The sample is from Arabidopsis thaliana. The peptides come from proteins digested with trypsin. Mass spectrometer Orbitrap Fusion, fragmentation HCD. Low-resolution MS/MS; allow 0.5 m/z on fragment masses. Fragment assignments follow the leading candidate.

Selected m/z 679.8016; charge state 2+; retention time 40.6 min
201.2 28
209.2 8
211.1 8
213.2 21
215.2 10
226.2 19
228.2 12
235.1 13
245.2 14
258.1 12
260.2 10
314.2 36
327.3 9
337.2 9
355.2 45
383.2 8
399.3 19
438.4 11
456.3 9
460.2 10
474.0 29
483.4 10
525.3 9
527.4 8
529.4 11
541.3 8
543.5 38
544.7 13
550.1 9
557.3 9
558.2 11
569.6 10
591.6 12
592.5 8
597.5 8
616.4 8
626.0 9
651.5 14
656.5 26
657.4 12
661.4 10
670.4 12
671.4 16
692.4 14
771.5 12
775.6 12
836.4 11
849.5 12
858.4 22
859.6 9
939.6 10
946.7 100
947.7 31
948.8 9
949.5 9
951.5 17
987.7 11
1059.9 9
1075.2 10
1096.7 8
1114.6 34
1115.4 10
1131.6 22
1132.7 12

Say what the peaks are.
213.2	y2
399.3	y3
543.5	y5
656.5	y6
771.5	y7
858.4	y8
987.7	y9
1131.6	y11
228.2	b2
211.1	b2-NH3
355.2	b4-NH3
483.4	b5-H2O
544.7	y5 M+1
657.4	y6 M+1
859.6	y8 M+1
1132.7	y11 M+1

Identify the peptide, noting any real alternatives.
LNGSESDIGSWGH - 99%

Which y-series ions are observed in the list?
y2, y3, y5, y6, y7, y8, y9 and y11.